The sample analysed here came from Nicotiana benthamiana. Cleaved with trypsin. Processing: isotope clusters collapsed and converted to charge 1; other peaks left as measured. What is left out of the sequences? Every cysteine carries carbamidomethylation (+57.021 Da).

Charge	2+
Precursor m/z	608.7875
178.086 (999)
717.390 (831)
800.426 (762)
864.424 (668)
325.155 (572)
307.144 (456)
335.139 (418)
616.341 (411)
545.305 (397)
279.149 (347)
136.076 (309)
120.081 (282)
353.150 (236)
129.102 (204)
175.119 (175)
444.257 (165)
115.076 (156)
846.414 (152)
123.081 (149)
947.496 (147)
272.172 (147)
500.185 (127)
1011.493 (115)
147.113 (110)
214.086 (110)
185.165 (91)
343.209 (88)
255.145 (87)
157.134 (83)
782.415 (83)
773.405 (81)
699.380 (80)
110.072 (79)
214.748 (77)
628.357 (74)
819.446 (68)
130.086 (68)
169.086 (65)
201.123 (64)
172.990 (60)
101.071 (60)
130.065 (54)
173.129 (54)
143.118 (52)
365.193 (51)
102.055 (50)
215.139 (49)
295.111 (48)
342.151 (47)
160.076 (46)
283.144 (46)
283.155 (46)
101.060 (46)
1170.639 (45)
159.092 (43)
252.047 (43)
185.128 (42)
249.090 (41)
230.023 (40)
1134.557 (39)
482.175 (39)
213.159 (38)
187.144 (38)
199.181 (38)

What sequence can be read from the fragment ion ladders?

The precursor, m/z 608.7875 with charge state 2+, has neutral mass 1215.560 Da.

y series, reading in from the C-terminus, initial value water plus a proton (19.018):
y1 175.119: +156.101 = R
y2 272.172: +97.053 = P
y3 343.209: +71.037 = A
y4 444.257: +101.048 = T
y5 545.305: +101.048 = T
y6 616.341: +71.036 = A
y7 717.390: +101.049 = T
y8 864.424: +147.034 = M(+15.99)
y9 1011.493: +147.069 = F
Last y ion to whole peptide (MH+): 205.07 = Y with the terminal +42.01

Starting from a proton (1.007), the b series reads from the N-terminus:
b? 353.150: +352.143 = a gap that this step does not resolve
b? 500.185: +147.035 = M(+15.99)

matched_peptide = [+42.0106]-YFM[+15.9949]TATTAPR; calculated_mass = 1215.559 Da.

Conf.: high, 85%
Assignments: y1+ at 175.119; y2+ at 272.172; y3+ at 343.209; y4+ at 444.257; y5+ at 545.305; y6+ at 616.341; y7+ at 717.390; y8+ at 864.424; y9+ at 1011.493; b2+ at 353.150; b3+ at 500.185; y2-NH3+ at 255.145; y7-H2O+ at 699.380; y8-CH4SO+ at 800.426; y8-H2O+ at 846.414; y9-CH4SO+ at 947.496; b2-H2O+ at 335.139; b3-H2O+ at 482.175; a1+ at 178.086; a2+ at 325.155; internal-M[+15.9949]T at 249.090; internal-FM[+15.9949] at 295.111; imm(F) at 120.081; imm(Y) at 136.076